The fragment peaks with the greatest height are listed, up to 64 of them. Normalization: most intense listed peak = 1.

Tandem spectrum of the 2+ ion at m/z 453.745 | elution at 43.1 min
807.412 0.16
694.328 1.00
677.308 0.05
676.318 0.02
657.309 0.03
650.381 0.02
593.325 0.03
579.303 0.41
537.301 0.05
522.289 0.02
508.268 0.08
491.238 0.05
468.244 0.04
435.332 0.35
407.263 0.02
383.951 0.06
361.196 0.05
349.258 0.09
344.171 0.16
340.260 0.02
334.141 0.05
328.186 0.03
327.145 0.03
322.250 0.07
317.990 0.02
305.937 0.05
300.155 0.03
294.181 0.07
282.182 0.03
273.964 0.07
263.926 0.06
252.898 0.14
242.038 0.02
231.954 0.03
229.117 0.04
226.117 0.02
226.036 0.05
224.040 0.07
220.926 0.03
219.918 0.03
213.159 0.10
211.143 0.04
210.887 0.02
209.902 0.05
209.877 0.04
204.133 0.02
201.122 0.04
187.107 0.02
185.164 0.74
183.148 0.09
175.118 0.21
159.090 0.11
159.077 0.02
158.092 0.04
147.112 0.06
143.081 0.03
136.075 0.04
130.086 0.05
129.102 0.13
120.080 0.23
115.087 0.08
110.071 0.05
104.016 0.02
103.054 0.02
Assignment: VIDAFWR
Probability: 99%
Modifications: none; Theoretical neutral mass: 905.4759 Da; Intensity explained: 61%; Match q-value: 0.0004; Order not fixed by the main ion series: none
Fragment matches:
- 694.328: y5
- 185.164: a2
- 579.303: y4
- 120.080: F immonium
- 175.118: y1
- 807.412: y6
- 344.171: y2-NH3
- 159.090: W immonium
- 213.159: b2
- 508.268: y3
- 361.196: y2
- 334.141: internal DAF
- 491.238: y3-NH3
- 677.308: y5-NH3
- 201.122: internal ID-CO
- 158.092: y1-NH3
- 229.117: internal ID
- 328.186: b3
- 300.155: internal IDA
- 676.318: y5-H2O

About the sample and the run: Protease used: trypsin. MS used: Q Exactive HF.